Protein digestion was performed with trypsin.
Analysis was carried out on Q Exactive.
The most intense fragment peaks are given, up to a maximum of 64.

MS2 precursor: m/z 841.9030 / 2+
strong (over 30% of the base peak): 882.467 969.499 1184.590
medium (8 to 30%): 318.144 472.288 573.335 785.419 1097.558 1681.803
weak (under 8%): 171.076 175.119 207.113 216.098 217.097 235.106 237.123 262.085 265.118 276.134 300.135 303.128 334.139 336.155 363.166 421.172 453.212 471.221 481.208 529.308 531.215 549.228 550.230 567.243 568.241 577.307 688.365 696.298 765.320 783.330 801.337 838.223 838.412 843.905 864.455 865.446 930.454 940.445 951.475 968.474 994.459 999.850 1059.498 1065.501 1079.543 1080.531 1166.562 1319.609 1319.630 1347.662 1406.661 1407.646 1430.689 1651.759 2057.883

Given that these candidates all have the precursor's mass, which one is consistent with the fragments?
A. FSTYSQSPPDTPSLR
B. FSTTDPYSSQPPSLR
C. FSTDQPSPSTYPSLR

A, namely FSTYSQSPPDTPSLR.

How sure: very high, 99%
Matched peaks:
ion	m/z
y8	882.47
y9	969.50
y11	1184.59
y5	573.34
y10	1097.56
b3-H2O	318.14
y4	472.29
y7	785.42
y12	1347.66
y10-NH3	1080.53
y8-NH3	865.45
b7-H2O	783.33
y1	175.12
b7	801.34
int. TY-CO	237.12
y6	688.37
b5-H2O	568.24
b4-H2O	481.21
int. SQ	216.10
b2-H2O	217.10
int. TY	265.12
int. SQS	303.13
b2	235.11
y13-H2O	1430.69
b3	336.16
a2	207.11
y8-H2O	864.46
y10-H2O	1079.54
b6-H2O	696.30